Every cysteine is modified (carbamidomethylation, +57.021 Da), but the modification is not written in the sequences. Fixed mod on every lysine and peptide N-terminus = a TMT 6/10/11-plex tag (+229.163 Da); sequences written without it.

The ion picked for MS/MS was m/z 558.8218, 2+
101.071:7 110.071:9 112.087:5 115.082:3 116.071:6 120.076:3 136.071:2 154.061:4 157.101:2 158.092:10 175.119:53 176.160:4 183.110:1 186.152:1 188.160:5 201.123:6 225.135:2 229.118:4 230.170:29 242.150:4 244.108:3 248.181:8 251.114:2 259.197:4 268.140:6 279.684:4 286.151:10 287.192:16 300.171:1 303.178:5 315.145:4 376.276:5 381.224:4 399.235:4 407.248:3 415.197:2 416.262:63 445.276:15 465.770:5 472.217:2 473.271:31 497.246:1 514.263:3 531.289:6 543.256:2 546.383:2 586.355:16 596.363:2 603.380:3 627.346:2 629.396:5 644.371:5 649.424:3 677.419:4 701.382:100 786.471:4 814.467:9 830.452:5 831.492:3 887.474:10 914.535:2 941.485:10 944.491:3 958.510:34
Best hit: GWIDLQR [very strong, 99%]
PTMs: only the fixed ones; Elemental formula: C48[13C]4H82N13[15N]O13; Error: +0.0 ppm; Precursor neutral mass: 1115.629 Da; Residues whose order the peaks leave open: none
Peak annotations:
701.382 → b4
416.262 → y3
175.119 → y1
473.271 → b2
230.170 → intact tag
287.192 → b1
586.355 → b3
445.276 → a2
158.092 → y1-NH3
286.151 → y2-NH3
814.467 → b5
101.071 → immonium Q
531.289 → y4
201.123 → int ID-CO
830.452 → y6
303.178 → y2
112.087 → immonium R-NH3
644.371 → y5
242.150 → int LQ
399.235 → y3-NH3
229.118 → int ID
786.471 → a5
259.197 → a1
514.263 → y4-NH3
415.197 → int WID
627.346 → y5-NH3
300.171 → int WI

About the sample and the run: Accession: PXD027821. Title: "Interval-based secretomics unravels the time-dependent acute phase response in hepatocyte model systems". Sample source (organism): Homo sapiens. Sample conditions: material: secretome (cell culture supernatant). Protease for the digest: trypsin. Recorded on Q Exactive.